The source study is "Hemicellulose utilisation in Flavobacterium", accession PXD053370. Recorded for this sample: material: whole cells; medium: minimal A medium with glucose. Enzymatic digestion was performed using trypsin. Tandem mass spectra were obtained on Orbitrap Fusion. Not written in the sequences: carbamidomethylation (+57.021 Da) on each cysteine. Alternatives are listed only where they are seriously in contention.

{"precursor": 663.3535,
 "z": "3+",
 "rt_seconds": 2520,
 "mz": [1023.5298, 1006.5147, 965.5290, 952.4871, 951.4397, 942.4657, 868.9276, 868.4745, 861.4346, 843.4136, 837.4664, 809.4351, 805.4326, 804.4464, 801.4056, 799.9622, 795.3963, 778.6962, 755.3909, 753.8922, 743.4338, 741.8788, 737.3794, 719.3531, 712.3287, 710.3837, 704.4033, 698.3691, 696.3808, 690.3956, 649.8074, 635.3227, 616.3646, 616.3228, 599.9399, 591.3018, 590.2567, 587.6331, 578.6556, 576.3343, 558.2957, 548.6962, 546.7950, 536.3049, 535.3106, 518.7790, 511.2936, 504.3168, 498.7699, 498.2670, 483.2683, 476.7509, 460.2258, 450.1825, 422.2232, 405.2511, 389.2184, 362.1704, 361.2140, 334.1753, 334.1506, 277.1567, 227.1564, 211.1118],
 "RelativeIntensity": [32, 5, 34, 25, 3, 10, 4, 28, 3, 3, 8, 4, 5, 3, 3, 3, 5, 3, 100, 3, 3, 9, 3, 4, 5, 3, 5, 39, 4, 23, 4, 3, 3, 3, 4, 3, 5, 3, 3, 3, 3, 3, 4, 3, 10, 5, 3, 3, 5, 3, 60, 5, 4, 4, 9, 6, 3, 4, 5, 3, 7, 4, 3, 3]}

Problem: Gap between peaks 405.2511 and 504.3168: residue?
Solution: The gap amounts to 99.0657; the matching residue is valine (V) at residue mass 99.0684.

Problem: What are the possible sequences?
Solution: KLYVWFDAPIGYISSTK
Match confidence: 0.99

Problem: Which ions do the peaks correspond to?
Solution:
755.39  y7
483.27  y9 2+
698.37  y6
965.53  y9
1023.53  b8
868.47  y8
952.49  b7
690.40  b5
535.31  y5
422.22  y4
837.47  b6
405.25  b3
476.75  b7 2+
504.32  b4
737.38  y7-H2O
334.18  IGY internal

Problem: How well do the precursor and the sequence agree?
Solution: The theoretical m/z is 663.3558, which gives an error of -3.4 ppm.

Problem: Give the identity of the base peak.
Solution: mz=755.3909; ion=y7; description=the last 7 residues (GYISSTK), charge 1+

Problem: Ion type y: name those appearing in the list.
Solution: y4, y5, y6, y7, y8 and y9.